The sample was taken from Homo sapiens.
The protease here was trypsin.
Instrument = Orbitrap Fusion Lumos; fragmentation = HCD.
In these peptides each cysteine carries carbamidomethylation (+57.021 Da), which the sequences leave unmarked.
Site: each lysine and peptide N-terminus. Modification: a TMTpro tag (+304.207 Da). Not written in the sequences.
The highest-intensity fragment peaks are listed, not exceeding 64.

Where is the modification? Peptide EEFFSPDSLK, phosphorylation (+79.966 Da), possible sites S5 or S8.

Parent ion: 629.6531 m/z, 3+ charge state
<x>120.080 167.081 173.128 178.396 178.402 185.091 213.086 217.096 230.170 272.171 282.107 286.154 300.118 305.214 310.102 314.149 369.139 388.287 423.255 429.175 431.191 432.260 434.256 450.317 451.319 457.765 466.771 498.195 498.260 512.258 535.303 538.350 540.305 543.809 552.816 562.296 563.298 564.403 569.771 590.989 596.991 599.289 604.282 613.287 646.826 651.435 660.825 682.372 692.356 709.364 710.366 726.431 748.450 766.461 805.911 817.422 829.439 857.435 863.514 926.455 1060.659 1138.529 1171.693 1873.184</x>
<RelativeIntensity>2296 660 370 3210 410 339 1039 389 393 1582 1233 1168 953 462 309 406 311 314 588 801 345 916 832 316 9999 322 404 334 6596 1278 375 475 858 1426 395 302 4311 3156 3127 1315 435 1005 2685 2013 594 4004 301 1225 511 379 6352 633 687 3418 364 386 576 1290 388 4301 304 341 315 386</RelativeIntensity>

Site: S5. Peptide: EEFFS(ph)PDSLK. A fit to y5++ at 432.260, y3 at 651.435 and y4 at 766.461 is obtained with S5 and not with S8.

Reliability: very high, 99%
Annotated peaks: [(120.080, "F immonium"), (185.091, "int PD-CO"), (213.086, "int PD"), (282.107, "int PDS-H2O"), (300.118, "int PDS"), (305.214, "whole tag"), (423.255, "y5-H2O++"), (432.260, "y5++"), (434.256, "b1"), (451.319, "y1"), (466.771, "y6-H3PO4++"), (535.303, "a2"), (540.305, "y7-H3PO4++"), (563.298, "b2"), (564.403, "y2"), (596.991, "p-H3PO4+++"), (651.435, "y3"), (682.372, "a3"), (692.356, "b3-H2O"), (710.366, "b3"), (748.450, "y4-H2O"), (766.461, "y4"), (829.439, "a4"), (857.435, "b4"), (863.514, "y5"), (926.455, "b5-H3PO4"), (1138.529, "b7-H3PO4")]